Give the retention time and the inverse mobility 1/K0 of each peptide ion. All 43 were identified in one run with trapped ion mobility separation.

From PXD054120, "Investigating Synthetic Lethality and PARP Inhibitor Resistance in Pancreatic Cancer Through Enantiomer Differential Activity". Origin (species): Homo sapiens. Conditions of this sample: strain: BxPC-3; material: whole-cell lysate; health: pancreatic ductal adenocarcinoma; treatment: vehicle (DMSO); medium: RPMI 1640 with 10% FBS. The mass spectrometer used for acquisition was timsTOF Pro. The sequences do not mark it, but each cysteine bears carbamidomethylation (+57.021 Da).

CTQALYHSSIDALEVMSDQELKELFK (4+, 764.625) RT 54.6 min; 1/K0 = 1.039
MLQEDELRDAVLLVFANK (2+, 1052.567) RT 54.9 min; 1/K0 = 1.239
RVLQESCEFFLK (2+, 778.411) RT 32.6 min; 1/K0 = 1.065
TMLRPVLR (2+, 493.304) RT 22.5 min; 1/K0 = 0.842
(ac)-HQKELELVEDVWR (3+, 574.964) RT 33.5 min; 1/K0 = 0.866
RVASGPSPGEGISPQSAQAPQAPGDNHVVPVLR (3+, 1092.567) RT 31.1 min; 1/K0 = 1.012
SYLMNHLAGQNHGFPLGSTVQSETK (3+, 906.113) RT 33.6 min; 1/K0 = 1.001
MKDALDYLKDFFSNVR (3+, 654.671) RT 55.8 min; 1/K0 = 0.871
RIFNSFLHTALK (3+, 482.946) RT 30.4 min; 1/K0 = 0.790
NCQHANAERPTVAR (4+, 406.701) RT 7.8 min; 1/K0 = 0.792
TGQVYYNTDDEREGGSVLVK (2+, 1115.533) RT 26.6 min; 1/K0 = 1.225
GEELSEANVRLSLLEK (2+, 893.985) RT 47.5 min; 1/K0 = 1.147
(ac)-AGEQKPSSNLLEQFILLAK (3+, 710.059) RT 58.6 min; 1/K0 = 0.945
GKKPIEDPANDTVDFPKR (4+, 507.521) RT 21.2 min; 1/K0 = 0.832
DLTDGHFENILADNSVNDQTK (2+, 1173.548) RT 40.0 min; 1/K0 = 1.222
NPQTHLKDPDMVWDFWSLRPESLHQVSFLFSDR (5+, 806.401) RT 53.1 min; 1/K0 = 1.003
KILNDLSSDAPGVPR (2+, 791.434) RT 29.2 min; 1/K0 = 1.043
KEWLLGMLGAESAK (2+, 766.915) RT 42.1 min; 1/K0 = 1.019
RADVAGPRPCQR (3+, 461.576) RT 7.7 min; 1/K0 = 0.822
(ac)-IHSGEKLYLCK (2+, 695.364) RT 32.5 min; 1/K0 = 1.029
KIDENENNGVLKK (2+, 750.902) RT 13.3 min; 1/K0 = 1.005
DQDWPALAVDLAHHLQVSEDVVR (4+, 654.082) RT 53.2 min; 1/K0 = 0.960
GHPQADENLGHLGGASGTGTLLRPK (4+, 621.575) RT 25.4 min; 1/K0 = 0.924
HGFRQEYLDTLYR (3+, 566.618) RT 28.7 min; 1/K0 = 0.827
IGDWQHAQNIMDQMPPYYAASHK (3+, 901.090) RT 47.8 min; 1/K0 = 0.970
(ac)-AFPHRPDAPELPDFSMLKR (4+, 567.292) RT 41.2 min; 1/K0 = 0.881
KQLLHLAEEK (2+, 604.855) RT 16.9 min; 1/K0 = 0.924
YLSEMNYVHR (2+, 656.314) RT 24.4 min; 1/K0 = 0.965
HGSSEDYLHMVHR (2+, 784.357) RT 20.3 min; 1/K0 = 1.047
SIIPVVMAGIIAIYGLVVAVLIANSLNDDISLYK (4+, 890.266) RT 59.0 min; 1/K0 = 1.152
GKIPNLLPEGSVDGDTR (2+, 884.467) RT 32.6 min; 1/K0 = 1.088
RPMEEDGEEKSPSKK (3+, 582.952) RT 7.4 min; 1/K0 = 0.850
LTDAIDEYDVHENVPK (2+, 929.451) RT 29.7 min; 1/K0 = 1.142
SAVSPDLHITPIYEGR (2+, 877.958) RT 34.8 min; 1/K0 = 1.114
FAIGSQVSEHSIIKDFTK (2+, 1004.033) RT 36.3 min; 1/K0 = 1.251
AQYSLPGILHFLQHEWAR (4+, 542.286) RT 53.4 min; 1/K0 = 0.847
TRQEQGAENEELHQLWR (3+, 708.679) RT 26.0 min; 1/K0 = 0.949
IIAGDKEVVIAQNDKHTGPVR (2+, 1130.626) RT 21.0 min; 1/K0 = 1.303
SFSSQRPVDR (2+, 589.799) RT 13.6 min; 1/K0 = 0.877
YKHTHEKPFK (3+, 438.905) RT 6.5 min; 1/K0 = 0.751
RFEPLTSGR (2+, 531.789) RT 18.0 min; 1/K0 = 0.874
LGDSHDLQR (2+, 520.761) RT 13.6 min; 1/K0 = 0.866
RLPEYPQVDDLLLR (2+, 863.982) RT 42.4 min; 1/K0 = 1.109